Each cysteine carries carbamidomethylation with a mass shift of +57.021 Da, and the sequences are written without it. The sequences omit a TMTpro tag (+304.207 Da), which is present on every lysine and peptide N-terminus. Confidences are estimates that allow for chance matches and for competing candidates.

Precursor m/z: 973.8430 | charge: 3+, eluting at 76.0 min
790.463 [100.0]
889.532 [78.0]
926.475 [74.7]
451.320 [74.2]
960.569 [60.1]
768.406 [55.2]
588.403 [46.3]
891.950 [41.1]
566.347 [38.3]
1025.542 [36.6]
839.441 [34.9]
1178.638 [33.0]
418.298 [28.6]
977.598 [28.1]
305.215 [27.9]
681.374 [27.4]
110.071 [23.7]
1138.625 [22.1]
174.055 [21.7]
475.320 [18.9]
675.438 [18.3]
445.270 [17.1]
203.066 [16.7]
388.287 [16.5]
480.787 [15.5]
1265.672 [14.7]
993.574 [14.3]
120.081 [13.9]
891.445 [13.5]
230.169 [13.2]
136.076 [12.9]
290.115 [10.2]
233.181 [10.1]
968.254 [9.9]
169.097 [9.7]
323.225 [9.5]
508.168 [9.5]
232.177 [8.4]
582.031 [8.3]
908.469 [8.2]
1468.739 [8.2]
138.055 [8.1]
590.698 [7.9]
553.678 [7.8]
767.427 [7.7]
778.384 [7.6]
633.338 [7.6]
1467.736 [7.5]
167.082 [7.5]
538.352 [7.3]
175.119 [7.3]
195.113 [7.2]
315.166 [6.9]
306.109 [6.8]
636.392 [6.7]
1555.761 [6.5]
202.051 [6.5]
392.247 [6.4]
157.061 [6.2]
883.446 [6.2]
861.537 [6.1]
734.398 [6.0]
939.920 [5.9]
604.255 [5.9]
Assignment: LGISDVAW[Dioxidation]SSDSNLLVSASDDK, 90%
Theoretical neutral mass: 2918.5006 Da
Bond coverage: 18 of 21
Neutral mass: 2918.507 Da
Fragment ions:
790.463 [100.0] [b5]
889.532 [78.0] [b6]
926.475 [74.7] [y6]
451.320 [74.2] [y1]
960.569 [60.1] [b7]
768.406 [55.2] [y4]
588.403 [46.3] [b3]
891.950 [41.1] [n/a]
566.347 [38.3] [y2]
1025.542 [36.6] [y7]
839.441 [34.9] [y5]
1178.638 [33.0] [b8]
418.298 [28.6] [b1]
977.598 [28.1] [n/a]
305.215 [27.9] [cleaved tag]
681.374 [27.4] [y3]
110.071 [23.7] [n/a]
1138.625 [22.1] [y8]
174.055 [21.7] [n/a]
475.320 [18.9] [b2]
675.438 [18.3] [b4]
445.270 [17.1] [n/a]
203.066 [16.7] [int(SD)]
388.287 [16.5] [n/a]
480.787 [15.5] [n/a]
1265.672 [14.7] [b9]
993.574 [14.3] [n/a]
120.081 [13.9] [n/a]
891.445 [13.5] [n/a]
230.169 [13.2] [n/a]
136.076 [12.9] [n/a]
290.115 [10.2] [int(AW[Dioxidation])]
233.181 [10.1] [n/a]
968.254 [9.9] [n/a]
169.097 [9.7] [n/a]
323.225 [9.5] [n/a]
508.168 [9.5] [int(W[Dioxidation]SSD)]
232.177 [8.4] [n/a]
582.031 [8.3] [n/a]
908.469 [8.2] [y6-18]
1468.739 [8.2] [b11 iso1]
138.055 [8.1] [n/a]
590.698 [7.9] [n/a]
553.678 [7.8] [n/a]
767.427 [7.7] [n/a]
778.384 [7.6] [n/a]
633.338 [7.6] [n/a]
1467.736 [7.5] [b11]
167.082 [7.5] [n/a]
538.352 [7.3] [n/a]
175.119 [7.3] [n/a]
195.113 [7.2] [n/a]
315.166 [6.9] [int(SNL)]
306.109 [6.8] [int(W[Dioxidation]S)]
636.392 [6.7] [n/a]
1555.761 [6.5] [n/a]
202.051 [6.5] [n/a]
392.247 [6.4] [n/a]
157.061 [6.2] [n/a]
883.446 [6.2] [n/a]
861.537 [6.1] [a6]
734.398 [6.0] [n/a]
939.920 [5.9] [n/a]
604.255 [5.9] [n/a]

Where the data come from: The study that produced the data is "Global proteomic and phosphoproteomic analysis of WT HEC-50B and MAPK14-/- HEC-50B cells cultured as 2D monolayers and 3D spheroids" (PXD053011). The sample was prepared from Homo sapiens. The sample: strain: HEC-50B; material: cells; time: 12 days culture; extract: phosphopeptides (Fe-NTA enrichment); mixed conditions: wild type and MAPK14 knockout, 2D monolayer and 3D spheroid; fraction: 2. Enzymatic digestion was performed using trypsin. Acquired on Orbitrap Exploris 480 with HCD.